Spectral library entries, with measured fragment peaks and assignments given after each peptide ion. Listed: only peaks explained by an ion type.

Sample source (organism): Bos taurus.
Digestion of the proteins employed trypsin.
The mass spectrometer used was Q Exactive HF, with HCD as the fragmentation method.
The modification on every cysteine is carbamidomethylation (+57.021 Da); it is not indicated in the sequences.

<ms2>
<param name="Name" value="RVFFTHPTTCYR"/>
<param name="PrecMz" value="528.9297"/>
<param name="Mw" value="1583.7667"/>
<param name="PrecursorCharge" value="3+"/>
<masses>158.093 175.118 338.180 394.715 399.184 550.312 599.259 623.367 633.350 651.360 700.307 760.427 779.351 780.335 788.420 797.360</masses>
<heights>6 27 7 8 24 9 37 12 22 56 39 21 6 7 46 100</heights>
<annotation>"y1-NH3+" "y1+" "y2+" "b6++" "y6++" "b4+" "y4+" "a5+" "b5-H2O+" "b5+" "y5+" "a6+" "y6-H2O+" "y6-NH3+" "b6+" "y6+"</annotation>
</ms2>
ID confidence: 0.99

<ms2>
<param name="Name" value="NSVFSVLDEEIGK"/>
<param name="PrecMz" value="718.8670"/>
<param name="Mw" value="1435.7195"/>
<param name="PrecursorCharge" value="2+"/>
<masses>147.113 174.088 184.073 202.081 204.135 273.157 283.141 301.150 446.257 575.305 690.337 803.418 989.517 1136.584</masses>
<heights>17 31 18 69 34 20 59 100 21 23 32 48 58 84</heights>
<annotation>"y1+" "a2+" "b2-H2O+" "b2+" "y2+" "a3+" "b3-H2O+" "b3+" "y4+" "y5+" "y6+" "y7+" "y9+" "y10+"</annotation>
</ms2>
ID confidence: 0.99

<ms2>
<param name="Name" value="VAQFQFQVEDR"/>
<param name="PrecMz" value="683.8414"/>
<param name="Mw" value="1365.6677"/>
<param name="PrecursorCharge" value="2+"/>
<masses>143.118 171.113 175.119 200.102 276.134 299.172 419.189 518.259 646.315 793.383 921.451 1068.510</masses>
<heights>32 48 50 20 31 58 21 28 46 99 66 100</heights>
<annotation>"a2+" "b2+" "y1+" "internal-AQ" "internal-QF" "b3+" "y3+" "y4+" "y5+" "y6+" "y7+" "y8+"</annotation>
</ms2>
ID confidence: 0.99